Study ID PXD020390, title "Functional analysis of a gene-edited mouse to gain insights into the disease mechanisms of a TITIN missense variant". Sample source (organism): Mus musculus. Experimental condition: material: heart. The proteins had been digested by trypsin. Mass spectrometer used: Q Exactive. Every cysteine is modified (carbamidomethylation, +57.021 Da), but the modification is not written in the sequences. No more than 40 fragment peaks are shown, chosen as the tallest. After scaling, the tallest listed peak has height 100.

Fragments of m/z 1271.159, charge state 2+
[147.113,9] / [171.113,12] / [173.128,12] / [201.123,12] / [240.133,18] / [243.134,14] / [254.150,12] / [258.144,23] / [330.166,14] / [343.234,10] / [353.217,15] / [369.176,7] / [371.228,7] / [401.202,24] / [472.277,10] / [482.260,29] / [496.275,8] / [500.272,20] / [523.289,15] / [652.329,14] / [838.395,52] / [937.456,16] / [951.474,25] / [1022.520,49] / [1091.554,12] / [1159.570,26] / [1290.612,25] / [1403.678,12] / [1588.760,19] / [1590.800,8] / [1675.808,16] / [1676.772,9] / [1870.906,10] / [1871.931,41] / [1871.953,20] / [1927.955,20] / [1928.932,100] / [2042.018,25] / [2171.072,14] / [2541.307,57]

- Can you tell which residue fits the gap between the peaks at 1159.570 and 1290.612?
  For a gap of 131.042, the match is methionine (M), with residue mass 131.040.

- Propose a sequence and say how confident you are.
  VASIEIGPVSGQIMHAIGEEGGYVK (confident, 99%)

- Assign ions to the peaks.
  1928.93 y19; 2541.31 p; 838.40 y8; 1022.52 y10; 1871.93 y18; 482.26 b5-H2O; 1159.57 y11; 2042.02 y20; 951.47 y9; 1290.61 y12; 401.20 internal-ASIE; 258.14 b3; 1871.95 b19-H2O; 500.27 b5; 1588.76 y15; 240.13 b3-H2O; 1675.81 y16; 353.22 b4-H2O; 523.29 y5; 330.17 internal-SIE; 243.13 internal-IE; 2171.07 y21; 652.33 y6; 254.15 internal-GPV; 201.12 internal-SI; 173.13 internal-SI-CO; 171.11 b2; 1403.68 y13; 343.23 a4; 472.28 a5; 147.11 y1; 371.23 b4

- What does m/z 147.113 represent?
  The signal at m/z 147.113 is annotated y1: the last residue (K), charge 1+.

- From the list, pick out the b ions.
  b2, b3, b4 and b5.

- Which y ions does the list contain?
  y1, y5, y6, y8, y9, y10, y11, y12, y13, y15, y16, y18, y19, y20 and y21.

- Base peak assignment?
  The ion observed at m/z 1928.932 is y19. It represents the last 19 residues (GPVSGQIMHAIGEEGGYVK), charge 1+.